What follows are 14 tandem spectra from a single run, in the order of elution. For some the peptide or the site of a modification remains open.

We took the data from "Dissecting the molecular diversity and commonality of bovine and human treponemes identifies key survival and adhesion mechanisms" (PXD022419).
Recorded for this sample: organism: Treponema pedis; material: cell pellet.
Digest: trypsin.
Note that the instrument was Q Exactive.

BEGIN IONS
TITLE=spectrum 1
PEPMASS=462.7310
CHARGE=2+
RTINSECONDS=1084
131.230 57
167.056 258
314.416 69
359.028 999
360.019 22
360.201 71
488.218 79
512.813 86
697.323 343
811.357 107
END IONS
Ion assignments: 360.20: y3 +ANR; 697.32: y6 +SSY; 811.36: y7 +N
Candidates:
1. INSSYANR, 0.90
PTMs: none
Backbone bonds with an ion: 3 of 7

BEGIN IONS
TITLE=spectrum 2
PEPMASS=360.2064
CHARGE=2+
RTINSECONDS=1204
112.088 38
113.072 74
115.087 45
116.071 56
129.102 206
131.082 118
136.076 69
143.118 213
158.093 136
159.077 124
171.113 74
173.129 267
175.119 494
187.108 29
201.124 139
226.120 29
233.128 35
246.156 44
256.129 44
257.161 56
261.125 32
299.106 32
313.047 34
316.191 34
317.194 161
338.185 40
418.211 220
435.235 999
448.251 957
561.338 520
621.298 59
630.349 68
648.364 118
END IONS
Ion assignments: 175.12: y1 +R; 448.25: y4 +SSV; 561.34: y5 +L; 648.36: y6 +S; 159.08: b2 +AS; 158.09: y1-NH3; 257.16: y2-NH3; 131.08: a2; 173.13: int(SL-CO); 187.11: int(SV); 201.12: int(SL); 112.09: R-NH3 immonium
Candidates:
1. ASLSSVR, 0.80

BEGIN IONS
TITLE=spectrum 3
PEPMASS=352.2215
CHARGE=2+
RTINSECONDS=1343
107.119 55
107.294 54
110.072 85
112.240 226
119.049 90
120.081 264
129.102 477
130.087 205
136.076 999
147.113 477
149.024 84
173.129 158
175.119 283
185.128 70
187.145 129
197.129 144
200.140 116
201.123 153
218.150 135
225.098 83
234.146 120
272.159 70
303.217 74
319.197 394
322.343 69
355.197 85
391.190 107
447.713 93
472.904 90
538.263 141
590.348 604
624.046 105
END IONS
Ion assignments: 147.11: y1 +K; 218.15: y2 +A; 319.20: y3 +T; 590.35: y6 +SAL; 201.12: b2 +LS; 272.16: b3 +A; 129.10: y1-H2O; 130.09: y1-NH3; 200.14: y2-H2O; 173.13: a2
Candidates:
1. LSALTAK, 0.95
PTMs: none
Backbone bonds with an ion: 6 of 6

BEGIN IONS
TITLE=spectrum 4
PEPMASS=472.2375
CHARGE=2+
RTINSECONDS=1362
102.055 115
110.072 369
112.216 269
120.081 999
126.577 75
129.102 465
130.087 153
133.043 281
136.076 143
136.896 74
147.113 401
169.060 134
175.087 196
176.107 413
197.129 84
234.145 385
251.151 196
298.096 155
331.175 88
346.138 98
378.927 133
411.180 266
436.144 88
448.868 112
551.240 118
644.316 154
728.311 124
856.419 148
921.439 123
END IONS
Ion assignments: no assignments
Candidates: no confident match

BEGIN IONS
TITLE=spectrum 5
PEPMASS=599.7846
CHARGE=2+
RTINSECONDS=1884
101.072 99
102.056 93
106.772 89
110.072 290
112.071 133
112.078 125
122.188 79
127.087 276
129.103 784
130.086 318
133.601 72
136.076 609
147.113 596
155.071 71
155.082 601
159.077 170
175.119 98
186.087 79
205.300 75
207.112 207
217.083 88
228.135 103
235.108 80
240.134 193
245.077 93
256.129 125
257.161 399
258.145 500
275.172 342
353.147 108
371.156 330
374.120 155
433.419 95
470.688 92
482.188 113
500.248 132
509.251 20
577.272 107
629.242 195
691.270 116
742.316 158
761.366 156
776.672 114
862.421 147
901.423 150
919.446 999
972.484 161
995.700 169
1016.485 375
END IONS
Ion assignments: 147.11: y1 +K; 275.17: y2 +Q; 761.37: y6; 862.42: y7 +T; 919.45: y8 +G; 1016.49: y9 +P; 129.10: y1-H2O; 130.09: y1-NH3; 257.16: y2-H2O; 258.15: y2-NH3; 901.42: y8-H2O; 155.08: a2; 256.13: int(PGT); 371.16: int(PGTD); 374.12: int(DEE); 629.24: int(PGTDEE); 101.07: Q immonium; 102.06: E immonium
Candidates:
1. (pyro)-QAPGTDEEIQK, 0.98
PTMs: cyclisation to pyroglutamate on the N-terminus
Backbone bonds with an ion: 6 of 10

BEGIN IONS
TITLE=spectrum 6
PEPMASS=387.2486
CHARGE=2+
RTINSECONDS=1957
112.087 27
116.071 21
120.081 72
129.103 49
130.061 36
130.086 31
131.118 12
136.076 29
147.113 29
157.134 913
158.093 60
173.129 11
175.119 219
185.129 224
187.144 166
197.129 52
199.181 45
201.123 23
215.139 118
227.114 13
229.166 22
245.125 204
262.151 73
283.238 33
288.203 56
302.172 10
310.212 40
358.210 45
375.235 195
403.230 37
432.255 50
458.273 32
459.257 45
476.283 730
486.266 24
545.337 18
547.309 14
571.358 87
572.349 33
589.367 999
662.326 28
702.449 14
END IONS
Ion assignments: 175.12: y1 +R; 262.15: y2 +S; 375.24: y3 +I; 476.28: y4 +T; 589.37: y5 +I; 702.45: y6 +I; 185.13: b2 +AI; 158.09: y1-NH3; 245.13: y2-NH3; 358.21: y3-NH3; 458.27: y4-H2O; 459.26: y4-NH3; 571.36: y5-H2O; 157.13: a2; 173.13: int(IS-CO); 187.14: int(IT-CO); 197.13: int(IT-H2O); 201.12: int(IS); 215.14: int(IT); 302.17: int(TIS); 112.09: R-NH3 immonium
Candidates:
1. AIITISR, 0.95
PTMs: none
Backbone bonds with an ion: 6 of 6

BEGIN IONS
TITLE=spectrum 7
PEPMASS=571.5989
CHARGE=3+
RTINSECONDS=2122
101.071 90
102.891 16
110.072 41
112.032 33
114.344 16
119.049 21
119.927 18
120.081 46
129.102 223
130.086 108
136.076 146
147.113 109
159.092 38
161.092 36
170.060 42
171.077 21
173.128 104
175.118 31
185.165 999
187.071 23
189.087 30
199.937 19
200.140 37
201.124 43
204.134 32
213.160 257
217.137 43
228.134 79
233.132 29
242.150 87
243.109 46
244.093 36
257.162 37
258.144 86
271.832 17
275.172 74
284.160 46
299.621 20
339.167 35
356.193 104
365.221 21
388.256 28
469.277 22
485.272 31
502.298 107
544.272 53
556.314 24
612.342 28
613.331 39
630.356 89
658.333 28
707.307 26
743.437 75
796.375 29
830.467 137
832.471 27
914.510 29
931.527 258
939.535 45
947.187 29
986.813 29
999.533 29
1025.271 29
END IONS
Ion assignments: no assignments
Candidates: unidentified
A peptide near this m/z would explain some peaks: LVTSLQNLQK [z=2] - 147.11: y1; 213.16: b2; 275.17: y2; 388.26: y3; 502.30: y4; 630.36: y5; 743.44: y6; 830.47: y7; 931.53: y8

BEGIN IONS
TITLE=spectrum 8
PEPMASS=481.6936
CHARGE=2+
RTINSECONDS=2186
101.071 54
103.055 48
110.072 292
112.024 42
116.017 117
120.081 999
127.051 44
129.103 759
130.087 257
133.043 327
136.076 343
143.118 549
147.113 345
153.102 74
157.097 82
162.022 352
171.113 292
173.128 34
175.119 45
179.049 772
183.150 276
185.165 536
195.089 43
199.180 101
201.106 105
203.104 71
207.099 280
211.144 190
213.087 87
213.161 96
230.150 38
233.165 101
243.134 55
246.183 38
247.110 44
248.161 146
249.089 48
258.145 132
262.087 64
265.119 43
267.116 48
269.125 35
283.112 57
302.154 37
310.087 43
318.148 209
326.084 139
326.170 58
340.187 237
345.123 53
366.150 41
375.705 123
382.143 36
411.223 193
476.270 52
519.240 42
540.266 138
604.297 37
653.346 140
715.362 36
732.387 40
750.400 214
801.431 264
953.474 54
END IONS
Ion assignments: 179.05: y1 +C(cam); 326.08: y2 +M(ox); 171.11: b2 +AV; 302.15: b3 +M; 262.09: y2-CH4SO; 153.10: b2-H2O; 143.12: a2; 366.15: int(MYA); 133.04: C(cam) immonium; 136.08: Y immonium
Candidates:
1. AVMYATM(ox)C(cam), 0.30
2. AVM(ox)YATMC(cam), 0.15
Positional isomers that this scan does not fully resolve.

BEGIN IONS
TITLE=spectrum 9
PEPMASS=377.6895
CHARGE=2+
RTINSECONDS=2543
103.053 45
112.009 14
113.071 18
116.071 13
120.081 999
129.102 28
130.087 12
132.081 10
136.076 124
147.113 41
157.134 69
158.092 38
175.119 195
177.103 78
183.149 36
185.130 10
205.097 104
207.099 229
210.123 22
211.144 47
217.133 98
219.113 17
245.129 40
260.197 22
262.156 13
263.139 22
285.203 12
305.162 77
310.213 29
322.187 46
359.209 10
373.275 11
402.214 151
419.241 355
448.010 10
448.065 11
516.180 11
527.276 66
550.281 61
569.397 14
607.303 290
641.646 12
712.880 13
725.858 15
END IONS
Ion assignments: no assignments
Candidates: unidentified

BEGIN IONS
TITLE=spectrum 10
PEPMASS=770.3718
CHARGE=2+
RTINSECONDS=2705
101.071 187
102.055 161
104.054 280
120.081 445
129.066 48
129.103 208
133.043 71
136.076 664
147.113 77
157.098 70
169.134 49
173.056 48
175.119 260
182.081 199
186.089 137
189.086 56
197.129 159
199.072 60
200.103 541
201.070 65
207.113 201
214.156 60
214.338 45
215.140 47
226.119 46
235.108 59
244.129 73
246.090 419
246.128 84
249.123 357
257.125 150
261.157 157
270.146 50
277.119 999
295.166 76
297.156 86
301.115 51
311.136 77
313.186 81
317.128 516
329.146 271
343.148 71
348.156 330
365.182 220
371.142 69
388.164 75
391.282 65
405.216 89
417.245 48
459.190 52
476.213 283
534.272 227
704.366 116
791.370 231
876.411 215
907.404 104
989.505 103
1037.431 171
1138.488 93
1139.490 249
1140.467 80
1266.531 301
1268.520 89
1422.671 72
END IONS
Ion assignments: no assignments
Candidates: no confident match

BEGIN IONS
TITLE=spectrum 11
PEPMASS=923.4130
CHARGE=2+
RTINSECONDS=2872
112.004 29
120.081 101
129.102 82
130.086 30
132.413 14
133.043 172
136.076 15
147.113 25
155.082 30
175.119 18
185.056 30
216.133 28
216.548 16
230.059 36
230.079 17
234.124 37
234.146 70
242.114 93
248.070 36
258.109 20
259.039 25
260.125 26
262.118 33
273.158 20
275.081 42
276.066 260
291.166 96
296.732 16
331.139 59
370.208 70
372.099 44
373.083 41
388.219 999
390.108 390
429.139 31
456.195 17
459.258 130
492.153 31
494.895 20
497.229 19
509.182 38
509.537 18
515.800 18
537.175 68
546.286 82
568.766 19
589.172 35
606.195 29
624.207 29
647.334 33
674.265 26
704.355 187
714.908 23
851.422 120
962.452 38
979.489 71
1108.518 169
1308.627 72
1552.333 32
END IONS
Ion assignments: 147.11: y1 +K; 234.15: y2 +S; 291.17: y3 +G; 388.22: y4 +P; 459.26: y5 +A; 546.29: y6 +S; 647.33: y7 +T; 704.36: y8 +G; 851.42: y9 +F; 979.49: y10 +Q; 1108.52: y11 +E; 1308.63: y13 +SI; 276.07: b2 +C(cam)D; 390.11: b3 +N; 537.18: b4 +F; 624.21: b5 +S; 129.10: y1-H2O; 130.09: y1-NH3; 216.13: y2-H2O; 273.16: y3-H2O; 370.21: y4-H2O; 962.45: y10-NH3; 372.10: b3-H2O; 373.08: b3-NH3; 606.20: b5-H2O; 133.04: a1; 248.07: a2; 509.18: a4; 155.08: int(PG); 230.08: int(DN); 234.12: int(NF-CO); 242.11: int(PGS); 258.11: int(EQ); 260.13: int(TSA); 262.12: int(NF); 120.08: F immonium
Candidates:
1. C(cam)DNFSIEQFGTSAPGSK with an M+1 precursor, 0.90
PTMs: carbamidomethylation on C1
Backbone bonds with an ion: 15 of 16

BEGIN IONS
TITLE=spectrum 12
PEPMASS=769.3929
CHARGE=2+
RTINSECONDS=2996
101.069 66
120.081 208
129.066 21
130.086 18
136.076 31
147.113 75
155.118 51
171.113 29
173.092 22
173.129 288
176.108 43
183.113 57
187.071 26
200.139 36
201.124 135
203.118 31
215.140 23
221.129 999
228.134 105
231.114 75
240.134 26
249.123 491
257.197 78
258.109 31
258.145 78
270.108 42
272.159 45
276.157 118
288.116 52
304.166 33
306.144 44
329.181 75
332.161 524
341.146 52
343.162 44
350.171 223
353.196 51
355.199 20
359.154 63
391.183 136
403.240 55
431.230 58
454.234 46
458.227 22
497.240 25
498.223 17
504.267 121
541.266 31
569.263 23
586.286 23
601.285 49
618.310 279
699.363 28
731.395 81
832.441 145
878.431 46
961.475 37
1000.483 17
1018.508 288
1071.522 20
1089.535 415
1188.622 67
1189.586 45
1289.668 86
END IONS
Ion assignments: no assignments
Candidates: no confident match

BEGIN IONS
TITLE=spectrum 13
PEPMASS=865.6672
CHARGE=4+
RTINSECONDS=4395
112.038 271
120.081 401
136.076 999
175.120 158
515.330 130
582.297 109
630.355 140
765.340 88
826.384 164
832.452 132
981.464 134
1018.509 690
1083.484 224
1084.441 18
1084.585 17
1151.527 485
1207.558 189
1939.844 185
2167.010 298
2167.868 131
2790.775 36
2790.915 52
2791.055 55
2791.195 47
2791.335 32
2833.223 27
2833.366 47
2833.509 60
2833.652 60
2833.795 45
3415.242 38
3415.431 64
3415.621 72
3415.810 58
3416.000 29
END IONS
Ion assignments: no assignments
Candidates: no reliable match

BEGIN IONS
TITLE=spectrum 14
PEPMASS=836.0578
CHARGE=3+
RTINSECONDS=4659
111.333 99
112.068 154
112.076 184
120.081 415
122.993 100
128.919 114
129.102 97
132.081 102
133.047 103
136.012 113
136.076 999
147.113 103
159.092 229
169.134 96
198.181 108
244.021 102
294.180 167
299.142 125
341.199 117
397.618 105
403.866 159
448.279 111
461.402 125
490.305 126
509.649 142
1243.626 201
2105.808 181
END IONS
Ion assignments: no assignments
Candidates: not identified